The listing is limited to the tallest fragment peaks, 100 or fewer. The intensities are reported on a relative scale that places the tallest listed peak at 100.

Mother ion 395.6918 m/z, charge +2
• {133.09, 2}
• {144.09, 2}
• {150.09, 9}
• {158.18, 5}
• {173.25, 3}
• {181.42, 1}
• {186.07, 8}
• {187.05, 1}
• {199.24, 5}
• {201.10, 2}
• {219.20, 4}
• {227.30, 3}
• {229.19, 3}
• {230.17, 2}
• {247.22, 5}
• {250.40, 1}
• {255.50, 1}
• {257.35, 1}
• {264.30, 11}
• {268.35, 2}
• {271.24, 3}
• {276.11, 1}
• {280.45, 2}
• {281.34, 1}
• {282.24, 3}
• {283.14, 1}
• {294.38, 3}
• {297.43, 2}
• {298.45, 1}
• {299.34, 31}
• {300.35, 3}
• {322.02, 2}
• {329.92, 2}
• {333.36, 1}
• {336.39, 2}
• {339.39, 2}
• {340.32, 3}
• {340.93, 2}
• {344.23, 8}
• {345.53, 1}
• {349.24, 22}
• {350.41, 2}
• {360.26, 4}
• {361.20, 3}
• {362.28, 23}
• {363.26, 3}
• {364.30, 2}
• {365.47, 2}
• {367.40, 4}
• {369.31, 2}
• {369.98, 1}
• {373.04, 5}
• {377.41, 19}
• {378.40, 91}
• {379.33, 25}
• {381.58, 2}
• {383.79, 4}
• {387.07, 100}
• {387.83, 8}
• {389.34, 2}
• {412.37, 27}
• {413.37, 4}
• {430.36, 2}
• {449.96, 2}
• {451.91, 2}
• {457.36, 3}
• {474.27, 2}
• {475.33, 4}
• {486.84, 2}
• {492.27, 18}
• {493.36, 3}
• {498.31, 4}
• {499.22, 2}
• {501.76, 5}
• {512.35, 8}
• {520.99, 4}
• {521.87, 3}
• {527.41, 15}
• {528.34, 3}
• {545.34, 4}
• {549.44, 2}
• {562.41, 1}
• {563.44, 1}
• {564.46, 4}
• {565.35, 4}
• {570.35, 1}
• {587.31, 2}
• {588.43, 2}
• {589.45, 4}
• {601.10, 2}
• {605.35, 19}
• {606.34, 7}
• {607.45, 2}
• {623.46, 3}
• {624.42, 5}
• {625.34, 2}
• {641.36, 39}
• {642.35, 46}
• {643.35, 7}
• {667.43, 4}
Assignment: NAILDNM 99%
Mods: none
Formula: C32H55N9O12S
Monoisotopic mass: 789.3691 Da
Cleavages seen: 5 of 6
Residues the ladder does not order: N1-A2
Fragment ions: y(1) 150.09 | y(2) 264.30 | y(4) 492.27 | y(5) 605.35 | b(2) 186.07 | b(3) 299.34 | b(4) 412.37 | b(5) 527.41 | b(6) 641.36 | b(3)-NH3 282.24 | b(6)-H2O 623.46 | b(6)-NH3 624.42 | a(2) 158.18 | a(3) 271.24 | precursor-H2O 2+ 387.07 | b(4) 13C 413.37 | y(4) 13C 493.36 | b(5) 13C 528.34 | y(5) 13C 606.34 | b(6)-NH3 13C 625.34

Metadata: The study's record names Bathymodiolus thermophilus and Bathymodiolus azoricus. Experimental condition: material: gill tissue. Enzymatic digestion was performed using trypsin. Expect fragment mass errors of up to 0.5 m/z.